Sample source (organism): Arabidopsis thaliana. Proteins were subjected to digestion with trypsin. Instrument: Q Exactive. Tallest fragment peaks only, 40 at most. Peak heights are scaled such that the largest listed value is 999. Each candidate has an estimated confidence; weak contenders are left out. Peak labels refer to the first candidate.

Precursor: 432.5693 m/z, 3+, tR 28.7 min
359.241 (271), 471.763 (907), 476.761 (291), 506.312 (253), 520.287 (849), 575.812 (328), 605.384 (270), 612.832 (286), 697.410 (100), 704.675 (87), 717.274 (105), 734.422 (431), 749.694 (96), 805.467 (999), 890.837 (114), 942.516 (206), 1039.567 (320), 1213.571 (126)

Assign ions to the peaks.
y3	359.24
y4	506.31
y5	605.38
y6	734.42
y7	805.47
y8	942.52
y8^2+	471.76
y9	1039.57
y9^2+	520.29
y11^2+	612.83
y10-17^2+	575.81

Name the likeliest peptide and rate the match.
{"AGQPHAEVFALR": "99%"}

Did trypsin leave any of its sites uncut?
No site was missed.

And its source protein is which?
Riboflavin biosynthesis protein PYRD, chloroplastic (PYRD, Q8GWP5), residues 117 to 128; number of other genes with the same peptide: 2.